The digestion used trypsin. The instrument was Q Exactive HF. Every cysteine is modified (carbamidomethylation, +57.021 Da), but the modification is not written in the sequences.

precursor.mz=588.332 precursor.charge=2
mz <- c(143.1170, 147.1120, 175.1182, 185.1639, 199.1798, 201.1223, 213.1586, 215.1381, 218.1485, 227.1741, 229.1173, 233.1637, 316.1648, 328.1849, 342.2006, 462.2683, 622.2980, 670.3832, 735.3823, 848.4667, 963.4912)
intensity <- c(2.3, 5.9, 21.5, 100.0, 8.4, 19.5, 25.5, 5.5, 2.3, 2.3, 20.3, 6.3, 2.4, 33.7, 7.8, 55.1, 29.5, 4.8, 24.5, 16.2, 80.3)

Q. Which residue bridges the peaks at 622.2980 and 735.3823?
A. Taking the difference yields 113.0843, in agreement with leucine or isoleucine (L/I), residue mass 113.0841.

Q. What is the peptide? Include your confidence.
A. VIDLICPFAK
Probability correct: 99%

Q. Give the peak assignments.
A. 147.1120 is y1, 218.1485 is y2, 462.2683 is y4, 622.2980 is y5, 735.3823 is y6, 848.4667 is y7, 963.4912 is y8, 213.1586 is b2, 328.1849 is b3, 201.1223 is y2-NH3, 185.1639 is a2, 199.1798 is int LI-CO, 227.1741 is int LI, 229.1173 is int ID, 316.1648 is int PFA, 342.2006 is int IDL

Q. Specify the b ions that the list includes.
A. b2 and b3.

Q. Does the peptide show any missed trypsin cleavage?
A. Count: 0.